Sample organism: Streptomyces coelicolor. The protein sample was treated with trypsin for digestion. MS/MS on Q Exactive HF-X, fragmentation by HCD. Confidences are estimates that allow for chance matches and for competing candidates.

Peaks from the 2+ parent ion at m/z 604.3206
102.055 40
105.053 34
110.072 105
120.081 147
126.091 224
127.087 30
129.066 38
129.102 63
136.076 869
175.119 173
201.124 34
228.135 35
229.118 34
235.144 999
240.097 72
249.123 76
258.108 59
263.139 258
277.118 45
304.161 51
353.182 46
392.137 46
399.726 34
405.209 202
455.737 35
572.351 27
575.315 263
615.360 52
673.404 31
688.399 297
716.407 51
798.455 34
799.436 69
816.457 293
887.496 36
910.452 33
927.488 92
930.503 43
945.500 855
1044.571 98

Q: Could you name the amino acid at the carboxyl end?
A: R = arginine.

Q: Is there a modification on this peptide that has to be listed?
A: Yes, as follows: acetylation on K6.

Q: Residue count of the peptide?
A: Peptide length = 9 residues.

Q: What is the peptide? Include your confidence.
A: YVEQLK(ac)TER (confidence 99%)

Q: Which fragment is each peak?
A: 102.055 is immonium E, 126.091 is immonium K(ac)-NH3, 136.076 is immonium Y, 175.119 is y1+, 201.124 is VE-CO internal, 229.118 is VE internal, 235.144 is a2+, 240.097 is EQ-H2O internal, 258.108 is EQ internal, 263.139 is b2+, 304.161 is y2+, 399.726 is y6-H2O++, 405.209 is y3+, 575.315 is y4+, 688.399 is y5+, 799.436 is y6-NH3+, 816.457 is y6+, 927.488 is y7-H2O+, 945.500 is y7+, 1044.571 is y8+